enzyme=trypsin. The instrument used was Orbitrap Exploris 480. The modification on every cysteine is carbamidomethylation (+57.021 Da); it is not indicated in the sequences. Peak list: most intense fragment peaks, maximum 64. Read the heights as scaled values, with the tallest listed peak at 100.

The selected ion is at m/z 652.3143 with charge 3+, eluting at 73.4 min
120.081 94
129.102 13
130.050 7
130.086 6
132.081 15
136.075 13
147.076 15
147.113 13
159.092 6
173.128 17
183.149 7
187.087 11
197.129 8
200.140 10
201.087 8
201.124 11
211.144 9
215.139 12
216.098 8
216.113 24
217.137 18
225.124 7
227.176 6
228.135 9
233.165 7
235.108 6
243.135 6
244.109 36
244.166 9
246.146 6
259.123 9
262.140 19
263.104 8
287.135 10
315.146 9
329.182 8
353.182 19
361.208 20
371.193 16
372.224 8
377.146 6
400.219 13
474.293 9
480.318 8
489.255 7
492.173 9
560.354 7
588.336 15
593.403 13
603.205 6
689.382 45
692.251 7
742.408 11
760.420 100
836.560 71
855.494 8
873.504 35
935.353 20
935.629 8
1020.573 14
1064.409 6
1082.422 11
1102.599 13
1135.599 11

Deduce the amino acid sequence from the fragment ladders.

The neutral mass is 1953.921 Da for the 3+ precursor at m/z 652.3143.

y ladder (C-terminus first), start = water + proton (19.018):
y1 147.113: +128.095 = K
y2 262.140: +115.027 = D
y3 361.208: +99.068 = V
y4 474.293: +113.085 = L/I
y5 588.336: +114.043 = N
y6 689.382: +101.046 = T
y7 760.420: +71.038 = A
y8 873.504: +113.084 = L/I
y9 1020.573: +147.069 = F
y10 1135.599: +115.026 = D
MH+ exceeds the last y ion by 819.33, corresponding to a gap, left open

b ladder, starting at 1.007 for a proton, read from the N-terminus:
b2 244.109: +243.102 = a gap that could be D + Q, or E + N, or G + W
b3 315.146: +71.037 = A
b? 935.353: +620.207 = a gap, left open
b? 1082.422: +147.069 = F

From b 315.146, y 1135.599 and the neutral mass: 505.19 = a gap, left open

Partial sequence: [243.102 Da]A[505.19 Da]DFLATNLVDK. L is written for L/I.

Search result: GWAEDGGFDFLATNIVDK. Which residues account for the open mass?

243.102 = GW (calculated 243.101)
505.19 = EDGGF (calculated 505.181)
Peptide mass: 1953.911 Da (calculated).

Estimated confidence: 99%
Marked peaks: 147.113 y1, 262.140 y2, 361.208 y3, 474.293 y4, 588.336 y5, 689.382 y6, 760.420 y7, 873.504 y8, 1020.573 y9, 1135.599 y10, 244.109 b2, 315.146 b3, 935.353 b9, 1082.422 b10, 129.102 y1-H2O, 130.086 y1-NH3, 742.408 y7-H2O, 855.494 y8-H2O, 1064.409 b10-H2O, 216.113 a2, 200.140 int(NI-CO), 201.087 int(AE), 216.098 int(TN), 228.135 int(NI), 235.108 int(FD-CO), 263.104 int(FD), 287.135 int(ATN), 329.182 int(TNI), 377.146 int(DGGF), 400.219 int(LATN), 120.081 imm F, 159.092 imm W